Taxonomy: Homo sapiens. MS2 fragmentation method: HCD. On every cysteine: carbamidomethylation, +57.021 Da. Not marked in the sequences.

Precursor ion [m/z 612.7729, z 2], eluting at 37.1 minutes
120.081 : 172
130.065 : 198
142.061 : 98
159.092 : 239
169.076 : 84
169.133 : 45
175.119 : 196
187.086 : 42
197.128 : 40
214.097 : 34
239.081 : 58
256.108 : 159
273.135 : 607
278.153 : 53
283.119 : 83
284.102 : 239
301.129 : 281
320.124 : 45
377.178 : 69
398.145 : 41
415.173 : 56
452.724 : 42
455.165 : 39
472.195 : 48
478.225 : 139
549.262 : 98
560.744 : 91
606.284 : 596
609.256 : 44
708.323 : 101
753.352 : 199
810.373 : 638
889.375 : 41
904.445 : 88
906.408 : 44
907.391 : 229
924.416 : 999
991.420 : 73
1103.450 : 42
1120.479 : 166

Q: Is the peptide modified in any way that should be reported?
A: Modifications to report: none.

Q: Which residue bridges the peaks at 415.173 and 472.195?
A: The residue matching the gap of 57.022 is glycine (G), residue mass 57.021.

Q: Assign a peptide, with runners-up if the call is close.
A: NWNGFGATSDR
Reliability: firm

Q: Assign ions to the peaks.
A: 120.081 -> immonium F | 159.092 -> immonium W | 175.119 -> y1 | 273.135 -> a2 | 283.119 -> b2-H2O | 284.102 -> b2-NH3 | 301.129 -> b2 | 377.178 -> y3 | 398.145 -> b3-NH3 | 415.173 -> b3 | 455.165 -> b4-NH3 | 472.195 -> b4 | 478.225 -> y4 | 549.262 -> y5 | 606.284 -> y6 | 753.352 -> y7 | 810.373 -> y8 | 906.408 -> y9-H2O | 907.391 -> y9-NH3 | 924.416 -> y9

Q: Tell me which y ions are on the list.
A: y1, y3, y4, y5, y6, y7, y8 and y9.

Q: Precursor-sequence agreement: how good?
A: Theory gives m/z 612.7733; the error is then -0.6 ppm.

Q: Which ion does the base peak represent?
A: Peak m/z 924.416 -> y9: the last 9 residues (NGFGATSDR), charge 1+.